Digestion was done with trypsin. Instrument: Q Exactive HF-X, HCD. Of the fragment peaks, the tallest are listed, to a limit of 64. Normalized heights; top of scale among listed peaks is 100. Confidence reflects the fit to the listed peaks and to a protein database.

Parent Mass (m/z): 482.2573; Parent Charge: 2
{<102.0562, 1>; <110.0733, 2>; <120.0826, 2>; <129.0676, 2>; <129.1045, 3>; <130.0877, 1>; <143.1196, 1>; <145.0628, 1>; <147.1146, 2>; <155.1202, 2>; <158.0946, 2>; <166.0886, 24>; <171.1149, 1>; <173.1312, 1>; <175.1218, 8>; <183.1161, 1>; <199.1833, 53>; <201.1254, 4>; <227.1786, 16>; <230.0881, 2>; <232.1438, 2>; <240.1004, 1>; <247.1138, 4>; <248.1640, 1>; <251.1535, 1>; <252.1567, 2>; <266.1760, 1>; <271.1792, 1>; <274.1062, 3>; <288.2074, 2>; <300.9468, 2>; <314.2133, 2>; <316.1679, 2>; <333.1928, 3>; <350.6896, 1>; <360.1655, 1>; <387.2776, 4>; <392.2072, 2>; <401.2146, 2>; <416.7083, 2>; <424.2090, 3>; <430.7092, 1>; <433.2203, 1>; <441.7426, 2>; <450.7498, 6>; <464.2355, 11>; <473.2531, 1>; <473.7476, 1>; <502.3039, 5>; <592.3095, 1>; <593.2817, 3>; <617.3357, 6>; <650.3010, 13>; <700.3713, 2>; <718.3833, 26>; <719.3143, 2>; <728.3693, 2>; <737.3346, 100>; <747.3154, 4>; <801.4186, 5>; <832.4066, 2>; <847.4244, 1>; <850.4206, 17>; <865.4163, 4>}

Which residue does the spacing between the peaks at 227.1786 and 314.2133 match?
The difference is 87.0347, which corresponds to serine (S), residue mass 87.0320.

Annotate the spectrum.
175.1218  y1 +R
232.1438  y2 +G
333.1928  y3 +T
464.2355  y4 +M
593.2817  y5 +E
650.3010  y6 +G
737.3346  y7 +S
850.4206  y8 +L
227.1786  b2 +IL
314.2133  b3 +S
158.0946  y1-NH3
316.1679  y3-NH3
360.1655  y7-H2O^2+
832.4066  y8-H2O
416.7083  y8-H2O^2+
199.1833  a2
473.2531  p-H2O^2+
473.7476  p-NH3^2+
145.0628  int. SG
173.1312  int. LS-CO
183.1161  int. LS-H2O
201.1254  int. LS
274.1062  int. SGE
102.0562  Imm-E

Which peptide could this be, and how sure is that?
  ILSGEMTGR, 99%
Probable second peptide in the scan: VM[+15.9949]TDDVIR, 2+, precursor 482.75. Ions: b2 247.1138, y2 288.2074, y3 387.2776, y4 502.3039, y5 617.3357, y6 718.3833, y7 865.4163